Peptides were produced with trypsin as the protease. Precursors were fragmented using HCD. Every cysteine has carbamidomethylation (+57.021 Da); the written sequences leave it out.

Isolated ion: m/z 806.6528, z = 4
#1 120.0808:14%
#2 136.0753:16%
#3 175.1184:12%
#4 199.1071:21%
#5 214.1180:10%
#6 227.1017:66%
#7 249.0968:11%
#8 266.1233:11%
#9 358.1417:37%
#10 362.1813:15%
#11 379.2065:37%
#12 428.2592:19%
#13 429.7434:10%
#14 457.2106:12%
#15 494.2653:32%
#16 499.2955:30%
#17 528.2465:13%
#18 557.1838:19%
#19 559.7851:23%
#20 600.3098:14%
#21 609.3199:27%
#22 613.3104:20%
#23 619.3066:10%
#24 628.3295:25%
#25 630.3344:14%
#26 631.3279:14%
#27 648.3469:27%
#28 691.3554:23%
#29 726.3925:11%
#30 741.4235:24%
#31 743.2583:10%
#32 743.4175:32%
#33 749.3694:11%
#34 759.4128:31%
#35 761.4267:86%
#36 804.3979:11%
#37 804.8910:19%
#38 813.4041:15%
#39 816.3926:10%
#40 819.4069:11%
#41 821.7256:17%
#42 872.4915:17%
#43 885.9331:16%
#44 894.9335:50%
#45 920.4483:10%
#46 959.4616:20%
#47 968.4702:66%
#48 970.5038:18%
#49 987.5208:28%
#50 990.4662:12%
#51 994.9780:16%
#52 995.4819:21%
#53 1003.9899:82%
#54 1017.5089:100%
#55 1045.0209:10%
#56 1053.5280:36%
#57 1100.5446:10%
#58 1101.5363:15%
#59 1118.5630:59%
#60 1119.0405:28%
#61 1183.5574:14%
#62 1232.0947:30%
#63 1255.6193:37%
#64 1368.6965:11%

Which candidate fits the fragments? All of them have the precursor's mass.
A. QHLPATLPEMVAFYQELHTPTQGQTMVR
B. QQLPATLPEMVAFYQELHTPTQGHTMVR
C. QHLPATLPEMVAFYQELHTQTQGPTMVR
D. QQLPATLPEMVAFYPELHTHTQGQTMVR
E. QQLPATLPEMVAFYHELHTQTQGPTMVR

A, QHLPATLPEMVAFYQELHTPTQGQTMVR. Matched fragment ions of the b and y series: 27 for A, 2 for B, 24 for C, 5 for D and 8 for E.

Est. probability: 99%
Peaks accounted for: [(175.1184, "y1"), (691.3554, "y6"), (819.4069, "y7"), (920.4483, "y8"), (1017.5089, "y9"), (1255.6193, "y11"), (1368.6965, "y12"), (749.3694, "y13++"), (813.4041, "y14++"), (894.9335, "y15++"), (968.4702, "y16++"), (1003.9899, "y17++"), (1119.0405, "y19++"), (1183.5574, "y20++"), (1232.0947, "y21++"), (821.7256, "y21+++"), (266.1233, "b2"), (379.2065, "b3"), (648.3469, "b6"), (761.4267, "b7"), (429.7434, "b8++"), (987.5208, "b9"), (494.2653, "b9++"), (1118.5630, "b10"), (559.7851, "b10++"), (609.3199, "b11++"), (1053.5280, "b18++"), (619.3066, "y11-H2O++"), (804.3979, "y14-H2O++"), (804.8910, "y14-NH3++"), (885.9331, "y15-H2O++"), (959.4616, "y16-H2O++"), (994.9780, "y17-H2O++"), (995.4819, "y17-NH3++"), (249.0968, "b2-NH3"), (362.1813, "b3-NH3"), (630.3344, "b6-H2O"), (743.4175, "b7-H2O"), (970.5038, "b9-NH3"), (1100.5446, "b10-H2O"), (1101.5363, "b10-NH3"), (600.3098, "b11-H2O++"), (1045.0209, "b18-NH3++"), (199.1071, "int TP"), (227.1017, "int PE"), (358.1417, "int PEM"), (457.2106, "int PEMV"), (528.2465, "int PEMVA"), (120.0808, "imm. F"), (136.0753, "imm. Y")]